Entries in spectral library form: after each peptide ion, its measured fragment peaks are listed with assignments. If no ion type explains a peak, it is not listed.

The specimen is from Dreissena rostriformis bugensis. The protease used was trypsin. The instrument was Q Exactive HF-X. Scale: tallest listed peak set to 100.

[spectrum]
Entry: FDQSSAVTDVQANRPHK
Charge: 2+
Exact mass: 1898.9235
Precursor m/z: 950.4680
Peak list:
1422.708  25 "y13"
1335.691  29 "y12"
1264.674  42 "y11"
1165.601  100 "y10"
1148.552  15 "y10-17"
1064.540  33 "y9"
933.386  13 "b9-18"
877.421  14 "b16^2"
850.452  27 "y7"
819.409  18 "y15^2"
810.906  18 "y15-17^2"
810.410  15 "y15-18^2"
755.371  11 "y14^2"
722.405  19 "y6"
717.312  13 "b7-18"
651.363  16 "y5"
636.256  26 "b6"
618.246  14 "b6-18"
547.213  9 "b5-18"
460.178  9 "b4-18"
391.157  20 "b3"
381.221  20 "y3"
263.101  11 "b2"
216.098  13 "QS internal"
120.080  9 "imm F"
101.071  24 "imm Q"
Estimated confidence: high

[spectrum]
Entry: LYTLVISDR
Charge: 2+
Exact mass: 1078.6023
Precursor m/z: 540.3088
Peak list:
966.518  16 "y8"
803.463  95 "y7"
702.422  30 "y6"
589.330  65 "y5"
490.263  40 "y4"
415.215  11 "VISD internal"
378.202  15 "b3"
377.178  15 "y3"
360.192  25 "b3-18"
277.154  22 "b2"
249.160  74 "a2"
175.119  62 "y1"
136.076  100 "imm Y"
Estimated confidence: high